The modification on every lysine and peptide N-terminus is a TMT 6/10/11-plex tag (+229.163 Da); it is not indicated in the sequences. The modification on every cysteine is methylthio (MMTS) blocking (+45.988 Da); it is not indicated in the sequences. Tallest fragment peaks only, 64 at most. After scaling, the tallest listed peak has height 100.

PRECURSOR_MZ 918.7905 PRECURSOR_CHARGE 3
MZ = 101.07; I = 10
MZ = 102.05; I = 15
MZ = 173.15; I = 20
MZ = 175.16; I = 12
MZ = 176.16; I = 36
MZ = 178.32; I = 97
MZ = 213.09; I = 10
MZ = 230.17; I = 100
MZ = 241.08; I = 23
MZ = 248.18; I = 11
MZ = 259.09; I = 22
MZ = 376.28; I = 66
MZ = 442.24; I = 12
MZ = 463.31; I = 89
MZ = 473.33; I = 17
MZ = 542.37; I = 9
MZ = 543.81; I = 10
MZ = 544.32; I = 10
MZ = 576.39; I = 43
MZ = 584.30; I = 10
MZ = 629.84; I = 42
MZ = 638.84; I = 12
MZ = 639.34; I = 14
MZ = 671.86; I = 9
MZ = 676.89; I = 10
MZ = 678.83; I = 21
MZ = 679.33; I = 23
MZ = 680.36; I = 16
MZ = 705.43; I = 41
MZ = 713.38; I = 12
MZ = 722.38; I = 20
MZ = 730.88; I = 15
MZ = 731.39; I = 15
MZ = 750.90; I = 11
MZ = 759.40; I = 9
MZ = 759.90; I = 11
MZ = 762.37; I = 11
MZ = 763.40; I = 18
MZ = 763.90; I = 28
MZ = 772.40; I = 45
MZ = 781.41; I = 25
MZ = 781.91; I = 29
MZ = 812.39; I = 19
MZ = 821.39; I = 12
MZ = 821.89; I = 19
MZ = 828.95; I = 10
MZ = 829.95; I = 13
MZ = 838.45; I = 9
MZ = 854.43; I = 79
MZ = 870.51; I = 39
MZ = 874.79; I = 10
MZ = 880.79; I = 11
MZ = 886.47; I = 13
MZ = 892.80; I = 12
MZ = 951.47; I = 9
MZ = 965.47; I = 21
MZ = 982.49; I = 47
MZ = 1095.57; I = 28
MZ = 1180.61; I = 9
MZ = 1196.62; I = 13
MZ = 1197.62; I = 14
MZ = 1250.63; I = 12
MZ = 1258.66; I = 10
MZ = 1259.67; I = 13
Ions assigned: imm(Q) (101.07) | imm(E) (102.05) | cleaved tag (230.17) | y1 (376.28) | b3^2 (442.24) | y2 (463.31) | b6-H3PO4^2 (543.81) | b6-H3PO4^2 iso1 (544.32) | y3 (576.39) | b8-H3PO4^2 (629.84) | b8^2 (678.83) | b8^2 iso1 (679.33) | b9-H3PO4^2 (680.36) | y4 (705.43) | b10-H3PO4^2 (730.88) | b10-H3PO4^2 iso1 (731.39) | b11-H3PO4^2 (781.41) | b11-H3PO4^2 iso1 (781.91) | b11-H2O^2 (821.39) | b11-H2O^2 iso1 (821.89) | y5 (854.43) | y6-NH3 (965.47) | y6 (982.49) | y7 (1095.57) | y8 (1196.62) | y8 iso1 (1197.62) | b8-H3PO4 (1258.66) | b8-H3PO4 iso1 (1259.67)
First choice: S(+79.97)KEATEGDTTTLQCELSK (confidence 80%); or SKEAT(+79.97)EGDTTTLQCELSK (confidence 15%)
From protein: Obscurin (Obscn, A2AAJ9)
Location: 3802-3819
Organism: Mus musculus

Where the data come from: Sample origin: Mus musculus. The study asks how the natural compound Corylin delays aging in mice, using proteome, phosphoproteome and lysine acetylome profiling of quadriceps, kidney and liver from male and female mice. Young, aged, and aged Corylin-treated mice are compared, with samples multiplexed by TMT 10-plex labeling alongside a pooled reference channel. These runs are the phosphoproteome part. Recorded for this sample: strain: C57BL/6J; material: quadriceps muscle; extract: TiO2 phosphopeptide enrichment (acetyl-lysine flow-through); sex: female; mixed groups: young, aged, aged + Corylin, pooled reference. Proteolysis was carried out with trypsin. Tandem mass spectra were obtained on Orbitrap Fusion Lumos.